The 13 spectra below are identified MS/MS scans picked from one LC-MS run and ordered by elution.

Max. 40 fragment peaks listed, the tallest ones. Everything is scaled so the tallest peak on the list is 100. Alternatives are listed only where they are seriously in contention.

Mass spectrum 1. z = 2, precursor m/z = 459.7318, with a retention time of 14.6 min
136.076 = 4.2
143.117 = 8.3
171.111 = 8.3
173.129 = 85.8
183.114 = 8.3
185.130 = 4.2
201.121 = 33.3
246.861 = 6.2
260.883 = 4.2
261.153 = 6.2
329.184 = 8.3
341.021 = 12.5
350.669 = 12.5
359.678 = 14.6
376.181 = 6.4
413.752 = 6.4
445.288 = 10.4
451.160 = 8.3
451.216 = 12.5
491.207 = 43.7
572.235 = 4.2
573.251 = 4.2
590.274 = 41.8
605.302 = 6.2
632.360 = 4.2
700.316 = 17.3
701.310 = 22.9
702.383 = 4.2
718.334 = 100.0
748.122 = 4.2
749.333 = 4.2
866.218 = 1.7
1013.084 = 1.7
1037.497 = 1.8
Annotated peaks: 261.153 y2 +NK, 376.181 y3 +D, 491.207 y4 +D, 590.274 y5 +V, 718.334 y6 +Q, 201.121 b2 +SI, 329.184 b3 +Q, 573.251 y5-NH3, 700.316 y6-H2O, 701.310 y6-NH3, 350.669 y6-H2O 2+, 183.114 b2-H2O, 173.129 a2, 451.216 p-NH3 2+
Matches:
1. SIQVDDNK (prob. 99%)
Monoisotopic mass: 917.4454 Da
Order not shown by the fragments: S1-I2, N7-K8

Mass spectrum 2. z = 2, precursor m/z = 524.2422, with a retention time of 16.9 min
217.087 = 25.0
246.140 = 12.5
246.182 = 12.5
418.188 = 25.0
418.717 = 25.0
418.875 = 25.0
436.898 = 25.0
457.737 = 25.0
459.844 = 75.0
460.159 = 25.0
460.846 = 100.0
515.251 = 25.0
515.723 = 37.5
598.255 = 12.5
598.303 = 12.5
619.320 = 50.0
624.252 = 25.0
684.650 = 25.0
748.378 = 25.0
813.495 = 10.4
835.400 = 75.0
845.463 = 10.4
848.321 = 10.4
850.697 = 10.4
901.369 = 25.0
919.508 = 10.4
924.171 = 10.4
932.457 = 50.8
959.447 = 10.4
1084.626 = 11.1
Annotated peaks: 246.182 y2 +VK, 619.320 y5 +NMQ, 748.378 y6 +E, 835.400 y7 +S, 932.457 y8 +P, 901.369 b8, 515.723 p-NH3 2+
Matches:
1. DPSENMQVK (prob. 99%)
Monoisotopic mass: 1046.4703 Da
Order not shown by the fragments: N5-Q7

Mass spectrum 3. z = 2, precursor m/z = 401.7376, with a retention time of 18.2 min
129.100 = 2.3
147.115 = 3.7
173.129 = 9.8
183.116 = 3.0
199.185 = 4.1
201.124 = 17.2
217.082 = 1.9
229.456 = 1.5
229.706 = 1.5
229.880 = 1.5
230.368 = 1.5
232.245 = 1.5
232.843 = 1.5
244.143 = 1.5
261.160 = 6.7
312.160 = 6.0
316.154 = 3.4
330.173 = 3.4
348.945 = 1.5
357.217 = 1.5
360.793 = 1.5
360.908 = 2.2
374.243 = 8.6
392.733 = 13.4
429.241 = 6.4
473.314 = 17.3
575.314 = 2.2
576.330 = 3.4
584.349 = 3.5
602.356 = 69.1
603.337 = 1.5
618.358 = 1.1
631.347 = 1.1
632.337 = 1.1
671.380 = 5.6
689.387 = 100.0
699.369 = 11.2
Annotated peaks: 147.115 y1 +K, 261.160 y2 +N, 374.243 y3 +I, 473.314 y4 +V, 602.356 y5 +E, 689.387 y6 +S, 201.124 b2 +LS, 330.173 b3 +E, 429.241 b4 +V, 357.217 y3-NH3, 584.349 y5-H2O, 671.380 y6-H2O, 183.116 b2-H2O, 312.160 b3-H2O, 173.129 a2, 392.733 p-H2O 2+, 316.154 int(SEV)
Matches:
1. LSEVINK (prob. 99%)
Monoisotopic mass: 801.4596 Da
Order not shown by the fragments: none

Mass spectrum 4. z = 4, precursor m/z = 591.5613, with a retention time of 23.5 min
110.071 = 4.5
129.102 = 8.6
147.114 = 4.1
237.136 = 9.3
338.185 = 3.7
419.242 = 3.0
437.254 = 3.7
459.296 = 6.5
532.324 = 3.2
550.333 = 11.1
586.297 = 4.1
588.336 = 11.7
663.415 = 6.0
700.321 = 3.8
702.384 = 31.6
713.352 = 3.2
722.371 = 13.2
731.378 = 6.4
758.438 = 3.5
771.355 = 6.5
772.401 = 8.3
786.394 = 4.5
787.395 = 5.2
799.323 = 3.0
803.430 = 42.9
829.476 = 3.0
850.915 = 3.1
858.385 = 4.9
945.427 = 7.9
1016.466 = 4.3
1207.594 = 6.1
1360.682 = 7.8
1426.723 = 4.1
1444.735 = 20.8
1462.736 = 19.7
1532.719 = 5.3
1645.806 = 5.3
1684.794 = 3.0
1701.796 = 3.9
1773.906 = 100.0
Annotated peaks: 147.114 y1 +K, 459.296 y4 +QIA, 588.336 y5 +E, 702.384 y6 +N, 803.430 y7 +T, 850.915 y15 2+, 237.136 b2 +VH, 338.185 b3 +T, 437.254 b4 +V, 550.333 b5 +L, 663.415 b6 +I, 1360.682 b12, 731.378 b13 2+ +T, 129.102 y1-H2O, 786.394 y7-NH3, 419.242 b4-H2O, 532.324 b5-H2O, 722.371 b13-H2O 2+, 772.401 b14-NH3 2+, 110.071 immonium H
Matches:
1. VHTVLISTQHDETVTNEQIAK (prob. 99%)
Monoisotopic mass: 2362.2129 Da
Order not shown by the fragments: V1-H2, S7-E12, Q18-A20
Probably mixed in: KLSSALSAASSAC(cam)DHIR (3+), giving 700.321 y5, 945.427 y8, 1016.466 y9, 1532.719 y15, 1645.806 y16

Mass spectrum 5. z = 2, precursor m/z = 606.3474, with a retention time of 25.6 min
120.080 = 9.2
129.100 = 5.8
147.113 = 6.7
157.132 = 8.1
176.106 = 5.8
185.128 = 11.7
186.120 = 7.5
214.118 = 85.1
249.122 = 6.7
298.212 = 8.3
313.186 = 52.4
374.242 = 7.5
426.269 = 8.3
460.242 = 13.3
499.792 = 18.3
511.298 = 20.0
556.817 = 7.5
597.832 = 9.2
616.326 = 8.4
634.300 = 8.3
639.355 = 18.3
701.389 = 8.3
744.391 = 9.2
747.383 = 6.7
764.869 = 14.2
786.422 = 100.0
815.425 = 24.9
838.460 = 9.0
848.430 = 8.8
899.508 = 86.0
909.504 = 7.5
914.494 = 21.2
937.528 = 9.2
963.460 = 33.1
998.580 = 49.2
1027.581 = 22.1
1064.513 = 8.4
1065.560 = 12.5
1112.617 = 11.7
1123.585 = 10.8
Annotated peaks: 147.113 y1 +K, 374.242 y3 +VQ, 511.298 y4 +H, 639.355 y5 +Q, 786.422 y6 +F, 899.508 y7 +L, 998.580 y8 +V, 499.792 y8 2+, 1112.617 y9 +N, 556.817 y9 2+, 214.118 b2 +VN, 313.186 b3 +V, 426.269 b4 +L, 701.389 b6 +FQ, 838.460 b7 +H, 937.528 b8 +V, 129.100 y1-H2O, 186.120 a2, 597.832 p-NH3 2+, 120.080 immonium F
Matches:
1. VNVLFQHVQK (prob. 99%)
Monoisotopic mass: 1210.6822 Da
Order not shown by the fragments: none

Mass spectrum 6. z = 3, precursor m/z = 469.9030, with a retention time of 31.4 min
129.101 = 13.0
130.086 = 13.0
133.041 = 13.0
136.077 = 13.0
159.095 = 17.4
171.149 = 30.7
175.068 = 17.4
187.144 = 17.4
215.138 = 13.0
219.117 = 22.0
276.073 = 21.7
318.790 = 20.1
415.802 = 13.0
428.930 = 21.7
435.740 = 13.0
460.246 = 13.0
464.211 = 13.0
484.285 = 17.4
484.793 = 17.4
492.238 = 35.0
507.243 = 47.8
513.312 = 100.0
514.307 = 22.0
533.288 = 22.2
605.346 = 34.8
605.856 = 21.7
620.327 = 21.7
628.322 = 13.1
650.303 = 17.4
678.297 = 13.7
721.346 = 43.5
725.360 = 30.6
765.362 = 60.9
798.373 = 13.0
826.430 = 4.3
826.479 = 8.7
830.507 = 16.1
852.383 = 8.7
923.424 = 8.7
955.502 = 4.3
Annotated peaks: 513.312 y4, 215.138 b2 +IT, 507.243 b4 +EY, 620.327 b5 +L, 187.144 a2, 136.077 immonium Y
Matches:
1. ITEYLC(cam)DPLQR (prob. 90%)
Monoisotopic mass: 1406.6864 Da
Order not shown by the fragments: I1-T2, E3-Y4, C6-D7, P8-R11

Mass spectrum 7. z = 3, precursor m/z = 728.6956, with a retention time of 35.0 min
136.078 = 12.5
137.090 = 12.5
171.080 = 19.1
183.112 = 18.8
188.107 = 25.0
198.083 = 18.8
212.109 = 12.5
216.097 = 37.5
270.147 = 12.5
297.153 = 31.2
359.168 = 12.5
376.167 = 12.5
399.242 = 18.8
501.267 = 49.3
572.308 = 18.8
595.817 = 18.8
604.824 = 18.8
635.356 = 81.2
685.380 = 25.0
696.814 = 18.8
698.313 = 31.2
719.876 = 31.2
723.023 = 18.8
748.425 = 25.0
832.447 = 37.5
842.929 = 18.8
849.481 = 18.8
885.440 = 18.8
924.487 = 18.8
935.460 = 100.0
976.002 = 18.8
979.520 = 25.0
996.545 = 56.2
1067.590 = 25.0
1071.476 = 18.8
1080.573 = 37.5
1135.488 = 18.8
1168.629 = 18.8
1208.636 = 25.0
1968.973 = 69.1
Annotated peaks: 635.356 y5, 748.425 y6 +L, 849.481 y7 +T, 996.545 y8 +F, 1067.590 y9 +A, 1168.629 y10 +T, 842.929 y14 2+, 935.460 y16 2+ +GQ, 1968.973 y17 +V, 216.097 b2 +NT, 832.447 y7-NH3, 979.520 y8-NH3, 976.002 y17-H2O 2+, 297.153 b3-H2O, 723.023 p-NH3 3+, 136.078 immonium Y
Matches:
1. NTVGQYESHTAFTLPSLYR (prob. 99%)
Monoisotopic mass: 2183.0647 Da
Order not shown by the fragments: N1-T2, G4-Q5, Y6-H9, P15-R19

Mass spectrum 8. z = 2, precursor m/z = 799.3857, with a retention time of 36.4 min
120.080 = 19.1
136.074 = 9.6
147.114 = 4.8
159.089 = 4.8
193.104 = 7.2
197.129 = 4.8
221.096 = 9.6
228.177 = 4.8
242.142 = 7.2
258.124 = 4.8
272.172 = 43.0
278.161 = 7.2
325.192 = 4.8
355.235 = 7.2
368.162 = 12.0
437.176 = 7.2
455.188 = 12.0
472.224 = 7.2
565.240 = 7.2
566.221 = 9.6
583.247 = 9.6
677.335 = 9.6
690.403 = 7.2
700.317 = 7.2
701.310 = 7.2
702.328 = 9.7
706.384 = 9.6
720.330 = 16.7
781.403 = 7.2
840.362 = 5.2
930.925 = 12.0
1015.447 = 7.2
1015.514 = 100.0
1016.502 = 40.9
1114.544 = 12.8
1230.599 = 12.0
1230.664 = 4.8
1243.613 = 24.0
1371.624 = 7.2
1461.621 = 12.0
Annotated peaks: 272.172 y2 +PR, 720.330 y6, 1015.514 y9 +PVV, 1230.599 y11 +SQ, 221.096 b2 +GY, 368.162 b3 +F, 455.188 b4 +S, 583.247 b5 +Q, 702.328 y6-H2O, 437.176 b4-H2O, 565.240 b5-H2O, 566.221 b5-NH3, 197.129 int(PV), 120.080 immonium F, 136.074 immonium Y
Matches:
1. GYFSQPVVDAFDPR (prob. 90%)
Monoisotopic mass: 1596.7573 Da
Order not shown by the fragments: G1-Y2, P6-V8, D9-D12, P13-R14

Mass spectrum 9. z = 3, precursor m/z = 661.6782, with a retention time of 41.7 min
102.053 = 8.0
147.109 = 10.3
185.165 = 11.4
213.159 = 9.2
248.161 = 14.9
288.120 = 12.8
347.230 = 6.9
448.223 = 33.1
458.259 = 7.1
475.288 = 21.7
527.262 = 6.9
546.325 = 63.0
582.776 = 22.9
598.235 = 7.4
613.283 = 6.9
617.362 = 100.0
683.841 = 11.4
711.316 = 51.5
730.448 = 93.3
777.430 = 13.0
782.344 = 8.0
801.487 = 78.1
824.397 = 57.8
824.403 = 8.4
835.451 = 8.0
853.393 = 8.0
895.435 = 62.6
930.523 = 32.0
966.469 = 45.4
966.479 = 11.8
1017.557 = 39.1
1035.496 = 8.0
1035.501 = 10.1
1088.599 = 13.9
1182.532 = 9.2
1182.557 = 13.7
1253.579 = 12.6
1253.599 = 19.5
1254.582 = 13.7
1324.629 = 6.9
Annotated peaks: 248.161 y2 +TK, 347.230 y3 +V, 475.288 y4 +Q, 546.325 y5 +A, 617.362 y6 +A, 730.448 y7 +L, 801.487 y8 +A, 930.523 y9 +E, 1017.557 y10 +S, 1088.599 y11 +A, 598.235 b5, 711.316 b6 +L, 824.397 b7 +L, 895.435 b8 +A, 448.223 b8 2+, 966.469 b9 +A, 527.262 b10 2+ +S, 1182.557 b11 +E, 1253.579 b12 +A, 683.841 b13 2+ +L, 458.259 y4-NH3, 1035.496 b10-H2O, 582.776 b11-H2O 2+, 288.120 int(ASE), 1254.582 b12 iso1
Matches:
1. VHDDMLLAASEALAAQVTK (prob. 99%)
Monoisotopic mass: 1982.0143 Da
Order not shown by the fragments: V1-M5, T18-K19

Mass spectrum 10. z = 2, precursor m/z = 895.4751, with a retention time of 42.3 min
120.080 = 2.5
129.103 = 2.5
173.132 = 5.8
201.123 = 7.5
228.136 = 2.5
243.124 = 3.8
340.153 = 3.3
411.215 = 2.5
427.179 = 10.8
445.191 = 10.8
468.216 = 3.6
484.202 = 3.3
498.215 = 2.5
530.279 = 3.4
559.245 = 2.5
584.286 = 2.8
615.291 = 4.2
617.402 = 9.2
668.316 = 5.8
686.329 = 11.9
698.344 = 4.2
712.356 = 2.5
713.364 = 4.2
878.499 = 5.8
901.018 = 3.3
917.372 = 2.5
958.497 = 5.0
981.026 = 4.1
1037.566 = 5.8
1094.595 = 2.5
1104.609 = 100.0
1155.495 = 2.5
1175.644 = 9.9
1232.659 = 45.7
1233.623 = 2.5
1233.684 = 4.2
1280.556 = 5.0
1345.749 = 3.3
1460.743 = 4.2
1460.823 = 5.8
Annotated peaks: 617.402 y5, 878.499 y7 +FN, 1104.609 y9 +PE, 1175.644 y10 +A, 1232.659 y11 +G, 1345.749 y12 +L, 201.123 b2 +SL, 445.191 b4 +ED, 615.291 b6 +LG, 686.329 b7 +A, 129.103 y1-H2O, 427.179 b4-H2O, 668.316 b7-H2O, 698.344 int(PEFNPI), 120.080 immonium F
Matches:
1. SLEDLGAPEFNPIFLK (prob. 90%)
Monoisotopic mass: 1788.9298 Da
Order not shown by the fragments: S1-L2, E3-D4, P8-E9, F10-N11, P12-K16

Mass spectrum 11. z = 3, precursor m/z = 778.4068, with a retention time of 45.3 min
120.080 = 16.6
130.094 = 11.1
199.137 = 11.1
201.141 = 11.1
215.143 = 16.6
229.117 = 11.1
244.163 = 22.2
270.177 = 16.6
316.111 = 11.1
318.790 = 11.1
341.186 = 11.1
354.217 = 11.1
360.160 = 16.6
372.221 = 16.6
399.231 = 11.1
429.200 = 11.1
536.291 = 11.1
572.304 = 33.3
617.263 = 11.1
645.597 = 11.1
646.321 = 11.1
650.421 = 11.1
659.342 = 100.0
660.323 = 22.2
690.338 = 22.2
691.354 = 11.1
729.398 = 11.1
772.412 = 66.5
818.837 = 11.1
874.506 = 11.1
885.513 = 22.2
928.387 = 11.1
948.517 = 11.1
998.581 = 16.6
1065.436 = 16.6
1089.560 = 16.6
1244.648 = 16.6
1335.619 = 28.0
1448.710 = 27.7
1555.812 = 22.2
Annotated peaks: 244.163 y2 +PK, 372.221 y3 +Q, 572.304 y5 +EA, 659.342 y6 +S, 772.412 y7 +L, 885.513 y8 +L, 998.581 y9 +L, 1244.648 y11 +MD, 270.177 b3 +AVV, 399.231 b4 +E, 690.338 b6 +QY, 1089.560 b10, 1335.619 b12 +MD, 1448.710 b13 +L, 229.117 int(VE), 360.160 int(IMD)
Matches:
1. AVVEQYGQTIMDLLLSEAQPK (prob. 99%)
Monoisotopic mass: 2332.1984 Da
Order not shown by the fragments: A1-V3, Q5-Y6, G7-I10, M11-D12, E17-A18, P20-K21

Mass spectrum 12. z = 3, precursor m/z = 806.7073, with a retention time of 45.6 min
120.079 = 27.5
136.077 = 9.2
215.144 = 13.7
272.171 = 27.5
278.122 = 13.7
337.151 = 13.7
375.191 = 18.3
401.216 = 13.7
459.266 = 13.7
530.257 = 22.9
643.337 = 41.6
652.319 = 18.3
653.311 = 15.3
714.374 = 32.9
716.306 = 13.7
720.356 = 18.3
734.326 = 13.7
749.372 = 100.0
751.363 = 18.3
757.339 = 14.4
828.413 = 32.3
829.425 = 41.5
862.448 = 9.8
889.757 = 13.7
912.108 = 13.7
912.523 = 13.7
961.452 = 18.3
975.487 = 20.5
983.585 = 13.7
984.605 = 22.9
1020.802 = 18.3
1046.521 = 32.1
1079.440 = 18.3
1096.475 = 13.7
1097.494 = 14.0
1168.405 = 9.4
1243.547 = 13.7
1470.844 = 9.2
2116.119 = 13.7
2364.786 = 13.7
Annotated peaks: 272.171 y2 +PR, 401.216 y3 +E, 530.257 y4 +E, 643.337 y5 +L, 714.374 y6 +A, 828.413 y7 +N, 975.487 y8 +F, 1046.521 y9 +A, 1096.475 b9, 1243.547 b10 +F, 653.311 y11-NH3 2+, 120.079 immonium F, 136.077 immonium Y
Matches:
1. TAYSYFYEAFEAFNALEEPR (prob. 90%)
Monoisotopic mass: 2417.0852 Da
Order not shown by the fragments: T1-A9, P19-R20

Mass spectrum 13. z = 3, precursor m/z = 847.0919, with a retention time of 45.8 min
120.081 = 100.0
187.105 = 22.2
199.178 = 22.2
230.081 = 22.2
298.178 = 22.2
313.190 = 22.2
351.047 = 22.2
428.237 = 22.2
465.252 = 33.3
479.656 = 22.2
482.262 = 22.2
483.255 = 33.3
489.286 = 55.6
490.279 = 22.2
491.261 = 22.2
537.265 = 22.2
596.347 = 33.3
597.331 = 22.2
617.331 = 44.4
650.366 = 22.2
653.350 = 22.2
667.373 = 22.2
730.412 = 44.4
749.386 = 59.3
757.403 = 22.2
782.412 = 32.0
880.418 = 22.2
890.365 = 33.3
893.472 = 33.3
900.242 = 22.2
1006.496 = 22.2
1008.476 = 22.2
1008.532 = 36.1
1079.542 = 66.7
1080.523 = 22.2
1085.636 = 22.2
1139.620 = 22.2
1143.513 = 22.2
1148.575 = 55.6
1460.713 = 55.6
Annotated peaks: 489.286 y5, 617.331 y6 +Q, 730.412 y7 +I, 893.472 y8 +Y, 1079.542 y10 +AD, 1460.713 y13 +SFF, 483.255 b5, 596.347 b6 +L, 667.373 b7 +A, 782.412 b8 +D, 465.252 b5-H2O, 1148.575 b12-H2O, 120.081 immonium F
Matches:
1. ANPSILADPSLSFFADYIQSLGGR (prob. 90%)
Monoisotopic mass: 2538.2755 Da
Order not shown by the fragments: A1-I5, P9-L11, S12-F14, A15-D16, S20-R24

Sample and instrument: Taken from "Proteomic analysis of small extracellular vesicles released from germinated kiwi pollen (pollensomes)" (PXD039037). This one is from Actinidia chinensis. Sample details: material: extracellular vesicles from pollen; treatment: germinated pollen; medium: germination medium (10% sucrose, boric acid, calcium nitrate). Enzyme: trypsin. Instrument of acquisition: TripleTOF 6600.